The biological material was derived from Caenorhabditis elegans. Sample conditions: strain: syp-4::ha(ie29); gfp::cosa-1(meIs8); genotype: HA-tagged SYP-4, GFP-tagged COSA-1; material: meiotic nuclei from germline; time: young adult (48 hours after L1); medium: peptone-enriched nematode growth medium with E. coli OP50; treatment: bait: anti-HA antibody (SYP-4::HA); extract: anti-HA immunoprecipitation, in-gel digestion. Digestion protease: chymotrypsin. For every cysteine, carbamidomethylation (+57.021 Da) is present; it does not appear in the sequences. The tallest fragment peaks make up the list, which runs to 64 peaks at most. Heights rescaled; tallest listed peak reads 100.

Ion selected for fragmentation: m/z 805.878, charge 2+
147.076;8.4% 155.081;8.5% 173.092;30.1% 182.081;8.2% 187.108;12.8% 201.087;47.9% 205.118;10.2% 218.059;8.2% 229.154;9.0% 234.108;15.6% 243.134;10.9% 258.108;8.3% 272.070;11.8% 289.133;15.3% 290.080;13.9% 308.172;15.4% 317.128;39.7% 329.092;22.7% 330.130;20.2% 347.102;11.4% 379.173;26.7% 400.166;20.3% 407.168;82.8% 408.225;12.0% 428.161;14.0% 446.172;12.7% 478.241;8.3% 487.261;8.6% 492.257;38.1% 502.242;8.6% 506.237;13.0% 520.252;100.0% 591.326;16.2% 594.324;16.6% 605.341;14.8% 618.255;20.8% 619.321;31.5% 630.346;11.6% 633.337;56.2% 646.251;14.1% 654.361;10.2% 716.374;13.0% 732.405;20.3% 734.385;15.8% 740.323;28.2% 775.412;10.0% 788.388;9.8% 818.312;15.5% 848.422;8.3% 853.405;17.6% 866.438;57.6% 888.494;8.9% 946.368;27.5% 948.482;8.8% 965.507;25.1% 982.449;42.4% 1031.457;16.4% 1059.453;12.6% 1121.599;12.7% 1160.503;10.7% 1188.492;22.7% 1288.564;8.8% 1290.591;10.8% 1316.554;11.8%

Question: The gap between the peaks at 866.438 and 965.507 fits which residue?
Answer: The separation is 99.069, consistent with valine (V) at residue mass 99.068.

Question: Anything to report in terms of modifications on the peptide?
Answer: None to report.

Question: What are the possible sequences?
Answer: {"AEECGVVPDGHIITN": "99%"}

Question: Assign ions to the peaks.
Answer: y8 at 866.44, b2 at 201.09, a2 at 173.09, y9 at 965.51, a6 at 618.26, b3 at 330.13, y2 at 234.11, b6 at 646.25, y11 at 1121.60, y6 at 654.36, y9-17 at 948.48, y8-18 at 848.42

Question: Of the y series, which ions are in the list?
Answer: y2, y6, y8, y9 and y11.

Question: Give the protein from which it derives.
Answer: Peptidase M16 N-terminal domain-containing protein (ucr-2.3, Q9TZ33), residues 216 to 230.

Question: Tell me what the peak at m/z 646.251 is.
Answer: The ion b6 gives the peak at m/z 646.251; it corresponds to the first 6 residues (AEECGV), charge 1+.